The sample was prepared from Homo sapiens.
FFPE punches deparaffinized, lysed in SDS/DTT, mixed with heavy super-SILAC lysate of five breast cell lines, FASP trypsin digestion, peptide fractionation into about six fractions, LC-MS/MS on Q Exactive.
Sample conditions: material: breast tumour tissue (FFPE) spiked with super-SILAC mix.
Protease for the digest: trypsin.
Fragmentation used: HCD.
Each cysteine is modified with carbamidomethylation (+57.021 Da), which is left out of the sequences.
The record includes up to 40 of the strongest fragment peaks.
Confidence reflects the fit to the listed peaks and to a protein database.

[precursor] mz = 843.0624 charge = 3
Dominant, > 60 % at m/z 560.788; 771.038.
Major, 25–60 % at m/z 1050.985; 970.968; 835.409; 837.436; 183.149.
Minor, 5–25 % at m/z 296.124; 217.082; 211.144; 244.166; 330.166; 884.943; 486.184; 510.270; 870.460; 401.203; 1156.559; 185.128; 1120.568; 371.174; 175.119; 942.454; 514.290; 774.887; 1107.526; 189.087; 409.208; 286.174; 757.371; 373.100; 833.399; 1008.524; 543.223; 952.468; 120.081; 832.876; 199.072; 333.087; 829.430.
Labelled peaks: {"175.12": "y1", "1120.57": "y9", "560.79": "y9++", "835.41": "y14++", "884.94": "y15++", "942.45": "y16++", "970.97": "y17++", "1050.99": "y18++", "1107.53": "y19++", "771.04": "y20+++", "217.08": "b2", "199.07": "b2-H2O", "296.12": "b3-H2O", "409.21": "b4-H2O", "189.09": "a2", "183.15": "PL-CO internal", "211.14": "PL internal", "333.09": "CGD internal", "371.17": "PLC internal", "543.22": "PLCGD internal", "120.08": "Imm-F"}
Possible peptides:
1. ESPLCGDVSFVTDPCSLNAFRR (90%)
Mods: only the fixed ones
Precursor mass error: +0.9 ppm
Cleavages seen: 9 of 21
Protein: Mucin-6 (MUC6, Q6W4X9)
Protein's organism: Homo sapiens